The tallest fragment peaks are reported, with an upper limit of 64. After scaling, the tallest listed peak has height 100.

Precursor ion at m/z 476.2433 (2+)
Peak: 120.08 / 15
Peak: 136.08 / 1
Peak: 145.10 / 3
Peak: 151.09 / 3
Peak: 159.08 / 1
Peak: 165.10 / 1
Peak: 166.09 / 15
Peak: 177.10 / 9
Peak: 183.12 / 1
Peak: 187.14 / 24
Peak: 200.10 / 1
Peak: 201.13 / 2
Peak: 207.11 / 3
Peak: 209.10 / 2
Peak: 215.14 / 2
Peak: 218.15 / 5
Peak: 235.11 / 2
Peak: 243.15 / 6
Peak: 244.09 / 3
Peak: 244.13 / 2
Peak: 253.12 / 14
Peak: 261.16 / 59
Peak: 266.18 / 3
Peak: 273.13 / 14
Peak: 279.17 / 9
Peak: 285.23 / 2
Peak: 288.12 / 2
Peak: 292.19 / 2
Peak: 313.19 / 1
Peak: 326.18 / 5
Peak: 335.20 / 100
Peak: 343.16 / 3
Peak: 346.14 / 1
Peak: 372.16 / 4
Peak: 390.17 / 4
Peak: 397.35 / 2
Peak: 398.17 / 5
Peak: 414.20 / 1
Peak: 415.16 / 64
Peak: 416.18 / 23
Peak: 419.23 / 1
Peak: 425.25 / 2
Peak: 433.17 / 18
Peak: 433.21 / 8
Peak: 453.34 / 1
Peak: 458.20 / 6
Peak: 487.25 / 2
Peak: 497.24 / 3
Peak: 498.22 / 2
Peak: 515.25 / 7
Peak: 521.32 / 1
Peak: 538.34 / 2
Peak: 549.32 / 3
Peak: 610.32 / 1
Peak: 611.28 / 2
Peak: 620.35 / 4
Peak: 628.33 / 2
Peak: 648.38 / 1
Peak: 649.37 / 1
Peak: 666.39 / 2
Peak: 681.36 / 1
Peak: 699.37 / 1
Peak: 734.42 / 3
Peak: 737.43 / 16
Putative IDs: {"TADQVIASF": 0.98}
PTMs: none; Calculated mass: 950.4709 Da; Precursor error: +1.2 ppm; Intensity explained: 15%; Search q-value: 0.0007; Protein match: Alpha-actinin-4 (ACTN4, O43707); Position in protein: 844-852; Protein's organism: Homo sapiens; Neutral mass: 950.472 Da
Peak annotations: [(120.08, "imm(F)"), (145.10, "a2"), (166.09, "y1"), (235.11, "y2-H2O"), (253.12, "y2"), (288.12, "b3"), (398.17, "b4-H2O"), (419.23, "y4-H2O"), (487.25, "a5"), (497.24, "b5-H2O"), (498.22, "b5-NH3"), (515.25, "b5"), (610.32, "b6-H2O"), (628.33, "b6"), (681.36, "b7-H2O"), (699.37, "b7")]

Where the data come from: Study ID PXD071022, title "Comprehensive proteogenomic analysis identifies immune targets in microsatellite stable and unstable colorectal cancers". The sample was taken from Homo sapiens. Recorded for this sample: material: primary tumor tissue (colon); clinical group: colorectal adenocarcinoma; extract: HLA class I peptides (W6/32 immunoprecipitation). Enzyme field: none; sample not digested. Which instrument? Orbitrap Ascend.